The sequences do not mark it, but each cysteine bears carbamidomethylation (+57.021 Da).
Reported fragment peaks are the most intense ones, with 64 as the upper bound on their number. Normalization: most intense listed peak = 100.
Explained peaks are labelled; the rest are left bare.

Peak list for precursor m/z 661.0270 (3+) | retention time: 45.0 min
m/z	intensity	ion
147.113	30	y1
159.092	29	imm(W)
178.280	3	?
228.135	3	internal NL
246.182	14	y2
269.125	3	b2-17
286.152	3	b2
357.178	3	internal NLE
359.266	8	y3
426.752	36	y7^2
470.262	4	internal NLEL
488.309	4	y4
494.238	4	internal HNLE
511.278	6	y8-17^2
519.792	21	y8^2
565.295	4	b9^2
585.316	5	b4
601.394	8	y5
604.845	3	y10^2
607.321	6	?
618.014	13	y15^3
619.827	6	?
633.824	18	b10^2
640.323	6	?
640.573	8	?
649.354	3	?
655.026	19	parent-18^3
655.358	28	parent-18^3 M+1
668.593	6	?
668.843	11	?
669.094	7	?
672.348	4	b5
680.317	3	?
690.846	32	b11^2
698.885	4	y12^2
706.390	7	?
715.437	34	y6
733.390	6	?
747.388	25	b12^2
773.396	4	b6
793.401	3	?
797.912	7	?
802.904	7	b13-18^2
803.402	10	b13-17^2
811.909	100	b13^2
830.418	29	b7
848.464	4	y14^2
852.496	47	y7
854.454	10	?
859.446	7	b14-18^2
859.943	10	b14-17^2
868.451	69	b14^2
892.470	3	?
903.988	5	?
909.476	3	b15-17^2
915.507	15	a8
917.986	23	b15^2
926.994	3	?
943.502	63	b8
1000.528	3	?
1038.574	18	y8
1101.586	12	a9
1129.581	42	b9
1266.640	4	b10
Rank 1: ERWLSTGLWHNLELVK 0.98
Elemental formula: C92H141N25O24
Calculated mass: 1980.0581 Da
Mass error: +0.5 ppm
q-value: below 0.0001
Source protein: Fanconi anemia group J protein (BRIP1, Q9BX63)
Protein positions: 706-721
Neutral mass: 1980.059 Da
Residues whose order the peaks leave open: W3-L4

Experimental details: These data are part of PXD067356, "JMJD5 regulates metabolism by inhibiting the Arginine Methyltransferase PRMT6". Species listed for the study: Homo sapiens and Mus musculus. Recorded for this sample: genotype: JMJD5 catalytically dead mutant. Cleaved with trypsin. The mass spectrometer used was Orbitrap Fusion Lumos, with HCD as the fragmentation method.